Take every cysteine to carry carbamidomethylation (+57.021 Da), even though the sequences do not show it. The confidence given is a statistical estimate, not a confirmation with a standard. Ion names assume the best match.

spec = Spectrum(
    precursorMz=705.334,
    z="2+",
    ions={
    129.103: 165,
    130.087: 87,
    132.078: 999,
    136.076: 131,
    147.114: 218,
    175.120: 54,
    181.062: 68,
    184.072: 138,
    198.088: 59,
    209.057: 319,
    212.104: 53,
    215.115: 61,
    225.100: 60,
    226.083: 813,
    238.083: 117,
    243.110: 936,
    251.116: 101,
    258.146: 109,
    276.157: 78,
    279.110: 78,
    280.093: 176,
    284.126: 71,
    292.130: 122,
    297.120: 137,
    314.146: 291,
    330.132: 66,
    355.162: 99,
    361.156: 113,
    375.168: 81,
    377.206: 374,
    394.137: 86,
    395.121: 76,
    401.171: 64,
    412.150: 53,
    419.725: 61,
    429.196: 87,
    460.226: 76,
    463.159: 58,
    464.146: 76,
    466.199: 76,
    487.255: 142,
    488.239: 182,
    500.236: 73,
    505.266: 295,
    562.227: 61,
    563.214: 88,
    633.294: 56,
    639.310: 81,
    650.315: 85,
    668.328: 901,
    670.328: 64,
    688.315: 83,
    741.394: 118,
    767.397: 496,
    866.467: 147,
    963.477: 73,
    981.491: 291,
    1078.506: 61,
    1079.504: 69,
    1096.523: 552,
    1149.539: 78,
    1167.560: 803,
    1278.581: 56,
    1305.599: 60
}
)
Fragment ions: 129.10 y1-H2O+ | 130.09 y1-NH3+ | 136.08 imm. Y | 147.11 y1+ | 215.12 a2+ | 225.10 b2-H2O+ | 226.08 b2-NH3+ | 243.11 b2+ | 258.15 y2-H2O+ | 276.16 y2+ | 292.13 int. YQ | 297.12 b3-NH3+ | 314.15 b3+ | 330.13 int. DS(+27.99)V | 377.21 y3+ | 401.17 int. ADS(+27.99)V | 412.15 b4-NH3+ | 487.26 y4-H2O+ | 488.24 y4-NH3+ | 505.27 y4+ | 639.31 y11-H2O++ | 650.32 y5-H2O+ | 668.33 y5+ | 767.40 y6+ | 866.47 y7+ | 963.48 y8-H2O+ | 981.49 y8+ | 1078.51 y9-H2O+ | 1079.50 y9-NH3+ | 1096.52 y9+ | 1149.54 y10-H2O+ | 1167.56 y10+ | 1278.58 y11-NH3+
Peptide: NQADS(+27.99)VVYQTEK, probability 0.90
PTMs: formylation on S5
Molecular formula: C59H92N16O24
Theoretical neutral mass: 1408.6470 Da
Bond coverage: 10 of 11
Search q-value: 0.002
Order not fixed by the main ion series: N1-Q2

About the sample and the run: organism=Arabidopsis thaliana. Experimental condition: strain: Col-0; genotype: wild type; material: seedlings (cotyledons); treatment: none (no lincomycin); time: 6 days after sowing; extract: soluble protein fraction. The proteins had been digested by trypsin. Data acquired on Q Exactive.